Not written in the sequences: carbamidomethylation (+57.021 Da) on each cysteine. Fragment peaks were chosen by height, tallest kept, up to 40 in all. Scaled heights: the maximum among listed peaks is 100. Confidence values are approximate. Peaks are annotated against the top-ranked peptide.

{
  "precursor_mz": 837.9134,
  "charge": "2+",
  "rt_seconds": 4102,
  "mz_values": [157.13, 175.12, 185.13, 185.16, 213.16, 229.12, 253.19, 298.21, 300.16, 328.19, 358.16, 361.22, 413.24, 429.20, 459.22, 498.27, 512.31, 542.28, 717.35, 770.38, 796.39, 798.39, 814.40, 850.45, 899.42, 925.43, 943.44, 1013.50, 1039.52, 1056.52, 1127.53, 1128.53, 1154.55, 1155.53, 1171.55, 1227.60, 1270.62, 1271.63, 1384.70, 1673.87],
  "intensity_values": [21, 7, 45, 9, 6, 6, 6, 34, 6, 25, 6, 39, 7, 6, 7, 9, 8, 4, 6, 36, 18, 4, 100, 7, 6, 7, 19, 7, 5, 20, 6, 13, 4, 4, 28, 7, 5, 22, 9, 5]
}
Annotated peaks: no assignments
Proposed peptide: unknown
Observed mass: 1673.812 Da

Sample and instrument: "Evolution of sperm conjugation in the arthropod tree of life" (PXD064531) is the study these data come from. The sample: organism: Cuerna striata; material: spermatostyles (pooled from several males); extract: SDS-PAGE gel slice, in-gel tryptic digest; fraction: gel slice 4. Proteins were cut into peptides with trypsin. MS used: Orbitrap Fusion Lumos.